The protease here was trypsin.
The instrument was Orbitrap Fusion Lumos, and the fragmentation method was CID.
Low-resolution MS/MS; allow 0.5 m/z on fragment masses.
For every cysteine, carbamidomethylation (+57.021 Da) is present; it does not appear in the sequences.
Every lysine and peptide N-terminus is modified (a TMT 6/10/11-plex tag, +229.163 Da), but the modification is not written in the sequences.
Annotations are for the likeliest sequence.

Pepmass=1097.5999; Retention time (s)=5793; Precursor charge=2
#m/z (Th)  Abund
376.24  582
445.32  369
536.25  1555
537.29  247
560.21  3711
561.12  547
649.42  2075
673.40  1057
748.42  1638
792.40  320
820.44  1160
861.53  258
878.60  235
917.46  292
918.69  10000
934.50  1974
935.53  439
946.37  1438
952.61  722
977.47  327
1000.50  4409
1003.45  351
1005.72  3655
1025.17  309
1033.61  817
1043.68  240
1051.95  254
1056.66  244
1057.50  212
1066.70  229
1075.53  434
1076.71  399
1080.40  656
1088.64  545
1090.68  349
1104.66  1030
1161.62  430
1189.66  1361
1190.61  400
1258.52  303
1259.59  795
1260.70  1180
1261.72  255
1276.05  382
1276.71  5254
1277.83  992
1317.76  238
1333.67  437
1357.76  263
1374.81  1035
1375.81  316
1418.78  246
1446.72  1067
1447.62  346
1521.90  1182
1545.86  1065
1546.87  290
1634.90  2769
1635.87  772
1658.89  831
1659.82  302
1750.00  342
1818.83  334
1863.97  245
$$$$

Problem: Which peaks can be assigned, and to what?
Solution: 376.24 y1 +K; 536.25 y2 +C; 649.42 y3 +L; 748.42 y4 +V; 861.53 y5 +I; 918.69 y6 +G; 1033.61 y7 +D; 1090.68 y8 +G; 1189.66 y9 +V; 1260.70 y10 +A; 1374.81 y11 +N; 1521.90 y12 +F; 1634.90 y13 +L; 1750.00 y14 +D; 1863.97 y15 +N; 445.32 b2 +TN; 560.21 b3 +D; 673.40 b4 +L; 820.44 b5 +F; 934.50 b6 +N; 1005.72 b7 +A; 1104.66 b8 +V; 1161.62 b9 +G; 1276.71 b10 +D; 1333.67 b11 +G; 1446.72 b12 +I; 1545.86 b13 +V; 1658.89 b14 +L; 1818.83 b15 +C; 1357.76 y11-NH3; 917.46 b6-NH3; 1259.59 b10-NH3; 792.40 a5; 977.47 a7; 1418.78 a12; 1088.64 precursor-H2O^2; 537.29 y2+i; 561.12 b3+i; 935.53 b6+i; 1190.61 y9+i; 1261.72 y10+i; 1277.83 b10+i; 1375.81 y11+i; 1447.62 b12+i; 1546.87 b13+i; 1635.87 y13+i; 1659.82 b14+i

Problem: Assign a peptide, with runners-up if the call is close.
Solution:
  TNDLFNAVGDGIVLCK (high, 99%)

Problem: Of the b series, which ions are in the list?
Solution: b2, b3, b4, b5, b6, b7, b8, b9, b10, b11, b12, b13, b14 and b15.

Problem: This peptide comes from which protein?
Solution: Plastin-2 (LCP1, P13796), residues 150 to 165.